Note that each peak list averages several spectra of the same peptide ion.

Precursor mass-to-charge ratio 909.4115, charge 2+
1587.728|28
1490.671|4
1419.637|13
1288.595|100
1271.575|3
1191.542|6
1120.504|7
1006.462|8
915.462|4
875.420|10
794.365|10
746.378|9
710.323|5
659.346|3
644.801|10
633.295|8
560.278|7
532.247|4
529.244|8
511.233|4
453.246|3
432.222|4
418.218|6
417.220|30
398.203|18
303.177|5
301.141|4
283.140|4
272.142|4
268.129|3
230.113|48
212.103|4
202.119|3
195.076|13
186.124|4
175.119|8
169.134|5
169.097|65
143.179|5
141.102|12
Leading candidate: TQ[Deamidated]PAMPANMELTDGGQR
Probability correct: 0.99
Monoisotopic mass: 1816.8084 Da
Share of listed intensity explained: 71%
Bond coverage: 14 of 16
Protein: Outer-membrane lipoprotein LolB (lolB, P61320)
Taxon: Escherichia coli
Order not shown by the fragments: T1-Q2
Peak identities: int. PA-CO = 141.102, int. PA = 169.097, y1 = 175.119, int. PAN = 283.140, y2 = 303.177, y4 = 417.220, y4 isotope = 418.218, y5 = 532.247, y6 = 633.295, y12(2+) = 644.801, y13(2+) = 710.323, y7 = 746.378, y15(2+) = 794.365, y8 = 875.420, y9 = 1006.462, y10 = 1120.504, y11 = 1191.542, y12-NH3 = 1271.575, y12 = 1288.595, y13 = 1419.637, y14 = 1490.671, y15 = 1587.728

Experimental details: The sample derives from Escherichia coli. Fragmented by HCD.